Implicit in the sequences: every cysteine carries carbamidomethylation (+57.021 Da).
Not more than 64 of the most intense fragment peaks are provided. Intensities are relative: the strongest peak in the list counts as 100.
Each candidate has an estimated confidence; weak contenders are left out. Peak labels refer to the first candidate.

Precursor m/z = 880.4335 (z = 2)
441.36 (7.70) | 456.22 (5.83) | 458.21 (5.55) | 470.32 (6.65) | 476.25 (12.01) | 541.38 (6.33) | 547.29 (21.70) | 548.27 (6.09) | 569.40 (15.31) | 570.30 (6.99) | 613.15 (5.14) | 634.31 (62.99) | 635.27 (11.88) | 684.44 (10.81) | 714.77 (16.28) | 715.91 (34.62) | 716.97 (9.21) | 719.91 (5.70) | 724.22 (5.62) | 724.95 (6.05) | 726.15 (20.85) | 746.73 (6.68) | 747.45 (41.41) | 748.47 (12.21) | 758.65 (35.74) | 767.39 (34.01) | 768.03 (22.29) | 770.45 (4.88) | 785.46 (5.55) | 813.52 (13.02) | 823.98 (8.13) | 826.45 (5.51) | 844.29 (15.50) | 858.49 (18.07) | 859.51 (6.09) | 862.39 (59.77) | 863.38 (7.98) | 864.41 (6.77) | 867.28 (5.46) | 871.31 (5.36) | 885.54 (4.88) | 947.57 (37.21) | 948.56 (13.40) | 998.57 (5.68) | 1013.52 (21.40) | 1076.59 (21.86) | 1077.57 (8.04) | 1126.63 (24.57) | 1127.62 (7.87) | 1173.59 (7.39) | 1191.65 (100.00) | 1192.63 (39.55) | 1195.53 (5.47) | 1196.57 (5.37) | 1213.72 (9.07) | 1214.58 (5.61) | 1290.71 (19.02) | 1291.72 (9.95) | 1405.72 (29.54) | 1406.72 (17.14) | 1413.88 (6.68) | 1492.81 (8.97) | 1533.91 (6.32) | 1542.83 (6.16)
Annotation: y4 476.25 | y5 547.29 | y6 634.31 | y7 747.45 | y9 947.57 | y10 1076.59 | y11 1191.65 | y12 1290.71 | y13 1405.72 | y14^2 767.39 | y15^2 823.98 | b4 470.32 | b5 569.40 | b6 684.44 | b7 813.52 | b9 1013.52 | b10 1126.63 | b11 1213.72 | b13 1413.88 | b14 1542.83 | y4-18 458.21 | y8-18 858.49 | y11-18 1173.59 | y14-18^2 758.65 | a5 541.38 | a7 785.46 | y5 iso1 548.27 | b5 iso1 570.30 | y6 iso1 635.27 | y7 iso1 748.47 | y9 iso1 948.56 | y10 iso1 1077.57 | b10 iso1 1127.62 | y11 iso1 1192.63 | b11 iso1 1214.58 | y12 iso1 1291.72 | y13 iso1 1406.72
Sequence: LLQDVDEAELSAEEAK
Assignment confidence: 99%
Formula: C74H122N18O31 | Calculated monoisotopic mass: 1758.8523 Da | Bonds covered: 13 of 15 | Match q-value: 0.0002 | Species: Chlamydomonas reinhardtii | Residues whose order the peaks leave open: A8-E9, A15-K16

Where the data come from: The sample was obtained from Chlamydomonas reinhardtii. Sample conditions: run type: fraction series; strain: UTEX 2337 (cell wall-less); material: whole cells; extract: nuclear extract (CelLytic PN kit); method: size exclusion fractionation (BioSep-SEC-s4000), Orbitrap Fusion; fraction: 27. The proteins had been digested by trypsin. Low-resolution MS/MS; allow 0.5 m/z on fragment masses.